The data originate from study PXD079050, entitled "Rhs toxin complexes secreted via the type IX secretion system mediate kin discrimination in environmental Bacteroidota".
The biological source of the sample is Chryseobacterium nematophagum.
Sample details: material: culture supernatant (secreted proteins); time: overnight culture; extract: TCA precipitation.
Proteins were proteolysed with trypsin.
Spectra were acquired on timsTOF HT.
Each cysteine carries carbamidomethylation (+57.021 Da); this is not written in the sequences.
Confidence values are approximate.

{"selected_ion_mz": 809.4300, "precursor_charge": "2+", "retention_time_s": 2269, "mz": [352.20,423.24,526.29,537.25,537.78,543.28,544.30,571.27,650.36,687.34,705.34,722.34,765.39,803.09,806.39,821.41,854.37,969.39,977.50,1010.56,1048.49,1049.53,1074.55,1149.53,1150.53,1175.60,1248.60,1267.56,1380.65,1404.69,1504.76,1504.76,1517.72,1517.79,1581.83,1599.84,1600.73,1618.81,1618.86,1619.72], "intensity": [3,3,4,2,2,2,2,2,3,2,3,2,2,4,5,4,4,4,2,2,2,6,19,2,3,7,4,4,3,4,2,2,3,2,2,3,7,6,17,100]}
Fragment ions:
722.34 y6
821.41 y7 +V
977.50 y9 +GV
1074.55 y10 +P
537.78 y10++
1175.60 y11 +T
1504.76 y14 +LSE
544.30 b5
687.34 y13-H2O++
526.29 b5-H2O
Peptide matches:
#1 ILSETPGVVVM[Oxidation]DDVK (prob. 0.90)
Modified residues: oxidation on M11; Theoretical neutral mass: 1616.8331 Da; Mass error: +7.6 ppm; Backbone bonds with an ion: 6 of 14; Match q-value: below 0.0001; Species: Chryseobacterium nematophagum; Observed mass: 1616.845 Da
Likely also present: THIANLDWMSSDTK, charge 2, m/z 809.88; its peaks: b3 352.20, y5 537.25, b6 650.36, b7 765.39, y7 854.37, y8 969.39, y11 1267.56, y12 1380.65, y13 1517.72